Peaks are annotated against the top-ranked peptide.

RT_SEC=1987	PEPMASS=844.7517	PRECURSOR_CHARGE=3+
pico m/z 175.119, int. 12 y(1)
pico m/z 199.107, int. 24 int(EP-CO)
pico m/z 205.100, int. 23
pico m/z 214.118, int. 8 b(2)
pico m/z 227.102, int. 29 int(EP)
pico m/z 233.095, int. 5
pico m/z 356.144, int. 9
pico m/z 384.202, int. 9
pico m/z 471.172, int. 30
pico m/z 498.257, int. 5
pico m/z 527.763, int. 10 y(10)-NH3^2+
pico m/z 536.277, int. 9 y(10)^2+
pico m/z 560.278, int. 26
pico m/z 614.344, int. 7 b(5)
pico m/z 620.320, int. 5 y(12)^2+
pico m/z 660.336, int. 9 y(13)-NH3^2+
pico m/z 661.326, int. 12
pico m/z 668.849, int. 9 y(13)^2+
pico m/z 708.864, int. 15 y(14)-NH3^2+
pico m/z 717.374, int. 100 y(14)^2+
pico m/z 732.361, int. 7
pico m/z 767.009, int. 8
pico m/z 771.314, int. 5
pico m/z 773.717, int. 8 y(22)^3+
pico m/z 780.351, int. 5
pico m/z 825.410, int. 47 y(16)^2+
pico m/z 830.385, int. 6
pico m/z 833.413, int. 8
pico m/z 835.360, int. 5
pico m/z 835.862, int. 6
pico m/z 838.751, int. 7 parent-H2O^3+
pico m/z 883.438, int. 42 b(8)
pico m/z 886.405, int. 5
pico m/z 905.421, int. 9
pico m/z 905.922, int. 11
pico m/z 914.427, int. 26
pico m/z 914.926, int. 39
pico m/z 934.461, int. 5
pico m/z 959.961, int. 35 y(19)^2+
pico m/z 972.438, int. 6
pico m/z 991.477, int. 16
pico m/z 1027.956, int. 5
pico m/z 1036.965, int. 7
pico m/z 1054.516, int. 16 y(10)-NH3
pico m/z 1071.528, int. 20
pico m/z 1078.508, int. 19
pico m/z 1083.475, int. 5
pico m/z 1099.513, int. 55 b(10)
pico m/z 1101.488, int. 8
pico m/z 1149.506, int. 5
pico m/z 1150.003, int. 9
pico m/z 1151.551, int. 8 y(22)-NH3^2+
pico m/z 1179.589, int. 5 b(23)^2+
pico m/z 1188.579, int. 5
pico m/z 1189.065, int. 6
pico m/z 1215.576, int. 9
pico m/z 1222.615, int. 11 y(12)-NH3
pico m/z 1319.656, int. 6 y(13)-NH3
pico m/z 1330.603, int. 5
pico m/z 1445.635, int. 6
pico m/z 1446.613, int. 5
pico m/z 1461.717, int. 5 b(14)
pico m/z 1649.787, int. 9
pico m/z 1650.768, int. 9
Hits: {"VNPFRPGDSEPPPAPGAQRAQMGR": 0.90}
PTMs: none | Molecular formula: C108H170N36O33S | Theoretical neutral mass: 2531.2452 Da | Mass error: -4.7 ppm | Backbone bonds with an ion: 8 of 23 | Taxon: Homo sapiens | Observed mass: 2531.233 Da | Residues the ladder does not order: V1-N2, P3-R5, P6-D8, S9-E10, P13-A14, P15-G23

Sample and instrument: Organism of origin: Homo sapiens. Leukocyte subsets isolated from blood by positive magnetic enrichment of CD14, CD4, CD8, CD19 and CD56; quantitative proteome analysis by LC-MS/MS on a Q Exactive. Recorded for this sample: clinical group: rheumatoid arthritis; material: CD14+ monocytes; method: LC-MS/MS Q Exactive. Enzymatic digestion was performed using trypsin. Which fragmentation method? HCD.